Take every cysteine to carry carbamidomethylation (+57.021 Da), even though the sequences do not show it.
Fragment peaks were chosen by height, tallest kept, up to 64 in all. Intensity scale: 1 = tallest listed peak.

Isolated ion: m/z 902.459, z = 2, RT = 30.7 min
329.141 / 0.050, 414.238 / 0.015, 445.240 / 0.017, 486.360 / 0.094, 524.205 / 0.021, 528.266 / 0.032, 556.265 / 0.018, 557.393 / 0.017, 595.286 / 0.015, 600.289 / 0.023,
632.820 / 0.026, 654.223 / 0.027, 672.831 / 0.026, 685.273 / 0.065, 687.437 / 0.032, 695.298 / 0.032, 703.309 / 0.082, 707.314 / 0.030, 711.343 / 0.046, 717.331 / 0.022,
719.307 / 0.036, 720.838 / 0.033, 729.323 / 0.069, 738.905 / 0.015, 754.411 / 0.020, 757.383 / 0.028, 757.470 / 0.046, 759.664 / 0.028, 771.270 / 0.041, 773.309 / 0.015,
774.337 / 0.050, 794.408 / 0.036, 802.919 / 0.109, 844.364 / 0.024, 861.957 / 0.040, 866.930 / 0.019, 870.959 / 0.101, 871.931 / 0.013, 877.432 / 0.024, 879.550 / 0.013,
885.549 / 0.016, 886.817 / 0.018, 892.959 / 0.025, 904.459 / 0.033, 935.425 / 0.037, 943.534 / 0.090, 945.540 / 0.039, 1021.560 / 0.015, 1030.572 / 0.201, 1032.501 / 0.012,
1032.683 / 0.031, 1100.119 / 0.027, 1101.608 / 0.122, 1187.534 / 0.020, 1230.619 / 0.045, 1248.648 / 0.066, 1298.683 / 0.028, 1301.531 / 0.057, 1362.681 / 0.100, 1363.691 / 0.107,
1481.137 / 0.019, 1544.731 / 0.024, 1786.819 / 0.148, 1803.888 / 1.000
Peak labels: 486.36 y_4 | 557.39 y_5 +A | 757.47 y_7 +AE | 943.53 y_9 +GE | 1030.57 y_10 +S | 1101.61 y_11 +A | 1248.65 y_12 +M[Oxidation] | 1362.68 y_13 +N | 866.93 y_16^2 +EQI | 329.14 b_3 +AEQ | 556.27 b_5 +IN | 703.31 b_6 +M[Oxidation] | 774.34 b_7 +A | 1544.73 b_15 | 1230.62 y_12-18 | 1298.68 y_13-64 | 672.83 y_13-18^2 | 844.36 b_8-17 | 1301.53 b_13-17 | 1803.89 prec | 1363.69 y_13 M+1
Candidates, best first:
- AEQINM[Oxidation]ASGEAEAILLK	99%
Modifications: oxidation on M6
Molecular formula: C76H130N20O28S
Calculated monoisotopic mass: 1802.9084 Da
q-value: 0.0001
Protein: Band 7 domain-containing protein (PDIGIT_LOCUS1029, A0A9W4XDM8)
Protein positions: 277-293
Species: Periconia digitata
Neutral mass: 1802.903 Da
Residues whose order the peaks leave open: E2-Q3, G9-E10, A11-E12, L16-K17

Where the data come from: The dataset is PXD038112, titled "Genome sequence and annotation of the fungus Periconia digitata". This one is from Periconia digitata. The protease here was trypsin. Acquisition instrument: timsTOF Pro.